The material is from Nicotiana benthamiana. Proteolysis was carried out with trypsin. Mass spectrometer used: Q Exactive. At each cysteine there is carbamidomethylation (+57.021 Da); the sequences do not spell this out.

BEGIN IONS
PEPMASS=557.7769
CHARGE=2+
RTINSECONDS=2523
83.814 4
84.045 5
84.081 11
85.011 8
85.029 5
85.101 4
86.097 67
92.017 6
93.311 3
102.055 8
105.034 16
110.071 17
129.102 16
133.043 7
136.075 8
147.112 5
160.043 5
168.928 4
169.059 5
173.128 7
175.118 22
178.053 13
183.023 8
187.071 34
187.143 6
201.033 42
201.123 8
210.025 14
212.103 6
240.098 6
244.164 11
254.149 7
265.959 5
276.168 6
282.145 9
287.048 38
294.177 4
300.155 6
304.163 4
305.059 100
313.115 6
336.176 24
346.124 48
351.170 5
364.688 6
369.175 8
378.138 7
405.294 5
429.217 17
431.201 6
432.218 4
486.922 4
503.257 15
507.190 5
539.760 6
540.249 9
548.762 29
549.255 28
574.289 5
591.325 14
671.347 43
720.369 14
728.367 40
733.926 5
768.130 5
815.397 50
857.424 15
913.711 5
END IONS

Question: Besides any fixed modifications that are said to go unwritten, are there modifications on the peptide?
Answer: No, nothing to report.

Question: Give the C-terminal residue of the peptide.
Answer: R, arginine.

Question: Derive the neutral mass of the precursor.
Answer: 1113.539 Da, found by subtracting 1.00728 from the m/z and multiplying the difference by 2.

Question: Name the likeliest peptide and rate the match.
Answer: EGLSGPAAQER [almost certain]

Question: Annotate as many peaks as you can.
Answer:
y1+ +R 175.118
y2+ +E 304.163
y3+ +Q 432.218
y4+ +A 503.257
y5+ +A 574.289
y6+ +P 671.347
y6++ 336.176
y7+ +G 728.367
y7++ 364.688
y8+ +S 815.397
b2+ +EG 187.071
b3+ +L 300.155
b2-H2O+ 169.059
b3-H2O+ 282.145
b4-H2O+ 369.175
a1+ 102.055
imm(E-H2O) 84.045
imm(L/I) 86.097

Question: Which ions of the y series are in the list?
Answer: y1, y2, y3, y4, y5, y6, y7 and y8.

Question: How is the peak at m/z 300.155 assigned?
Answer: m/z 300.155 corresponds to b3+, i.e. the first 3 residues (EGL), charge 1+.

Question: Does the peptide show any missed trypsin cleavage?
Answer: None present.

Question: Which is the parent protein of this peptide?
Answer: Plasma membrane ATPase 2 (LOC107765797, A0AC58TS03, Nicotiana tabacum), residues 35 to 45.